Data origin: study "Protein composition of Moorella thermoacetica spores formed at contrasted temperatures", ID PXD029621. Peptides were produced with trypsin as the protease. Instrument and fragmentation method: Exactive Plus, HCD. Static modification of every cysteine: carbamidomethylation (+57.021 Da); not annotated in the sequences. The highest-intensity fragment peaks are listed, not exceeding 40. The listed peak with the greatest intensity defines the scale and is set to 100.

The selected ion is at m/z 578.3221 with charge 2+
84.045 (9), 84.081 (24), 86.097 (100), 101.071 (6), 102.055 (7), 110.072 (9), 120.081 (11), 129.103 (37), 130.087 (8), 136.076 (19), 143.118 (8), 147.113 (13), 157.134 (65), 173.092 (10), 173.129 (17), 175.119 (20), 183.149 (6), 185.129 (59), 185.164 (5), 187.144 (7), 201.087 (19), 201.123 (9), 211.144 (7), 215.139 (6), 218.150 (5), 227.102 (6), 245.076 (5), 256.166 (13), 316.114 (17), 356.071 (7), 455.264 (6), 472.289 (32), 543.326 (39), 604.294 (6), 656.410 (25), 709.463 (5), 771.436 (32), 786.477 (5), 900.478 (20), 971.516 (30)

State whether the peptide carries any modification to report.
None.

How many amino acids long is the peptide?
Number of residues: 11.

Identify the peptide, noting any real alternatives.
ALAEDIAPLSR
Certainty: confident, 99%

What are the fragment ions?
84.045 imm(E-H2O) | 86.097 imm(L/I) | 102.055 imm(E) | 157.134 a2 | 173.092 int AE-CO | 173.129 int LS-CO | 175.119 y1 | 183.149 int PL-CO | 185.129 b2 | 201.087 int AE | 201.123 int LS | 211.144 int PL | 245.076 int ED | 256.166 b3 | 316.114 int AED | 455.264 y4-NH3 | 472.289 y4 | 543.326 y5 | 656.410 y6 | 771.436 y7 | 900.478 y8 | 971.516 y9

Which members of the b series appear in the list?
b2 and b3.

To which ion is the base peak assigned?
m/z 86.097 = imm(L/I); the immonium ion of leucine or isoleucine.